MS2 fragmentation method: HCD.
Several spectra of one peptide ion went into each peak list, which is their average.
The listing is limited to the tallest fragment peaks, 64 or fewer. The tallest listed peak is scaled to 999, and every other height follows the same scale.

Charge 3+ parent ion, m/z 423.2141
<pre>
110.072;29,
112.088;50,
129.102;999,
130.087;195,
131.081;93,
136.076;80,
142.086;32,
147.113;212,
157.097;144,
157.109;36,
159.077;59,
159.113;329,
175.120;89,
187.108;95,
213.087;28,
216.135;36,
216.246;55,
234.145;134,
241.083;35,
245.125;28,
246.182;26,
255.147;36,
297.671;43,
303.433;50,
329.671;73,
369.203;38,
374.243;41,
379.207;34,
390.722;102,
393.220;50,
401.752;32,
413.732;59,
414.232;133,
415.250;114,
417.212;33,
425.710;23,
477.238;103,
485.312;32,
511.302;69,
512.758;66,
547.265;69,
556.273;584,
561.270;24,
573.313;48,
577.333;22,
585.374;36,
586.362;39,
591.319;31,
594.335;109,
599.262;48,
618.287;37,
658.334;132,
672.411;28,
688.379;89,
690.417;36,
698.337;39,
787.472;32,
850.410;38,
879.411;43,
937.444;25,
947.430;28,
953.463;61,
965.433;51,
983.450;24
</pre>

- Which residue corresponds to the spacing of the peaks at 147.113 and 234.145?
  A difference of 87.032 is observed; it matches serine (S), residue mass 87.032.

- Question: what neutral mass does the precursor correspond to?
  The m/z less the proton mass (1.00728), all multiplied by 3, is 1266.620 Da.

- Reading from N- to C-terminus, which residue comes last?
  Residue: lysine (K).

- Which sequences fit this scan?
  GVSATDRSPYSK (0.99)

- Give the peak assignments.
  - 112.088: imm(R-NH3)
- 129.102: a2
- 130.087: y1-NH3
- 131.081: int SA-CO
- 136.076: imm(Y)
- 147.113: y1
- 157.097: b2
- 159.077: int SA
- 159.113: int VS-CO
- 187.108: int VS
- 216.135: a3
- 234.145: y2
- 369.203: y6++
- 417.212: precursor-H2O+++
- 477.238: y8++
- 512.758: y9++
- 547.265: y10-H2O++
- 556.273: y10++
- 561.270: b11++
- 953.463: y8

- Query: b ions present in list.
  b2 and b11.

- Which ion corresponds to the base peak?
  The peak at m/z 129.102 is a2: the first 2 residues (GV), charge 1+, minus CO.